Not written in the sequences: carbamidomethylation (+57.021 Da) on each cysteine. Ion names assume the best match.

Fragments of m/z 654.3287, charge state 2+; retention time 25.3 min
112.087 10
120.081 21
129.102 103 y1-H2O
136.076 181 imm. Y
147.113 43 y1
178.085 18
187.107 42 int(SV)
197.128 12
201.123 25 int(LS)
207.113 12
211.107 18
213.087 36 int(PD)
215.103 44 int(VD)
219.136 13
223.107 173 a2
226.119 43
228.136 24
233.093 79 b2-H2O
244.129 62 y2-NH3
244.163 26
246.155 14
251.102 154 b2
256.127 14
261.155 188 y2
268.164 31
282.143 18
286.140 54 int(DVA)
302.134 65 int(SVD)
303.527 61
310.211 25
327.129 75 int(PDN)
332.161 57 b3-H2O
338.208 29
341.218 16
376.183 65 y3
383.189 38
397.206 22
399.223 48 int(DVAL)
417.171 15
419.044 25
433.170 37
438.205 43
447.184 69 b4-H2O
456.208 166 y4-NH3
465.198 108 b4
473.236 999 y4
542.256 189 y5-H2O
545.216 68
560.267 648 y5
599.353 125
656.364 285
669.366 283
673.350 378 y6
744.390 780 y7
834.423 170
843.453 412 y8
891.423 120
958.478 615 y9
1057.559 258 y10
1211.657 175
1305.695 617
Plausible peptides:
#1 YSVDVALSPDNK (99%)
Mods: none
Chemical formula: C57H90N14O21
Error: +1.8 ppm
Share of listed intensity explained: 72%
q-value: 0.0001
Source protein: Uncharacterized protein (CHLRE_05g241950v5, A8I528)
Position in protein: 68-79
Residues whose order the peaks leave open: Y1-S2

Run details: Sample origin: Chlamydomonas reinhardtii. Sample details: material: cells, membrane-enriched pellet; treatment: control (UV-B blocked); time: 16 h; medium: High Salt Medium. Proteolysis: trypsin. The measurements were made on Q Exactive HF.